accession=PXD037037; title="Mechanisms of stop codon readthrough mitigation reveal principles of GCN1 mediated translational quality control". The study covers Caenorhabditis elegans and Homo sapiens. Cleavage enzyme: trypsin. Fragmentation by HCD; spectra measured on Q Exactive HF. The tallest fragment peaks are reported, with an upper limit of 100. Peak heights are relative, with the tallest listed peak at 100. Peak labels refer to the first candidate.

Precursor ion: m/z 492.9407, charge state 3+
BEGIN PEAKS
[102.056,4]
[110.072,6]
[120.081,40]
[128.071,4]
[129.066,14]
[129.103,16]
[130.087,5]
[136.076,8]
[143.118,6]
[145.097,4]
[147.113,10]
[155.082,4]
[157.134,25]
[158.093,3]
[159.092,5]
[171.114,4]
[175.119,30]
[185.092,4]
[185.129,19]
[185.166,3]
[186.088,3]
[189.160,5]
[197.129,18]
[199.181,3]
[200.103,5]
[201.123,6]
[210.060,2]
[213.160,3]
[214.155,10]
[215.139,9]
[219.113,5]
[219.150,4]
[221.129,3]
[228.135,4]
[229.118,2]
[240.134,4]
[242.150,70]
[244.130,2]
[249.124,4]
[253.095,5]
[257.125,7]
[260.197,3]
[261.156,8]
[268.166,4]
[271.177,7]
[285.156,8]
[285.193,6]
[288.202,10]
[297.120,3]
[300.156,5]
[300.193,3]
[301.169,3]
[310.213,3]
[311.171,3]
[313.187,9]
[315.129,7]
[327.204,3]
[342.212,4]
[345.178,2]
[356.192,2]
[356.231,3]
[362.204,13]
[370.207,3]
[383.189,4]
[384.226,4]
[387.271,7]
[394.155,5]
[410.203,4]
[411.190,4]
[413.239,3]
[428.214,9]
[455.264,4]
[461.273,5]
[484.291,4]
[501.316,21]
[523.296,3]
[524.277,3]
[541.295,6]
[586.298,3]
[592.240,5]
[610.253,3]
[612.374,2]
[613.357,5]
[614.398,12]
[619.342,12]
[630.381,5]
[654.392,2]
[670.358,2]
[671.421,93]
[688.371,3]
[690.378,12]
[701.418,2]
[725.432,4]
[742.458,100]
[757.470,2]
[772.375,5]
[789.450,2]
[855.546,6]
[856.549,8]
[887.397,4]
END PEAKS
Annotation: 147.113: y1 | 261.156: y2 | 362.204: y3 | 461.273: y4 | 619.342: y6 | 690.378: y7 | 789.450: y8 | 200.103: b2 | 315.129: b3 | 428.214: b4 | 541.295: b5 | 688.371: b6 | 129.103: y1-H2O | 130.087: y1-NH3 | 244.130: y2-NH3 | 345.178: y3-NH3 | 301.169: y6-H2O 2+ | 297.120: b3-H2O | 410.203: b4-H2O | 411.190: b4-NH3 | 524.277: b5-NH3 | 670.358: b6-H2O | 120.081: immonium F
Peptide matches:
1) QADLIFVAGTVTNK (0.99)
Modified residues: none
Formula: C66H109N17O21
Precursor mass error: +1.3 ppm
Explained intensity: 20%
Protein's organism: Caenorhabditis elegans
Observed mass: 1475.800 Da
Order not fixed by the main ion series: Q1-A2, G9-T10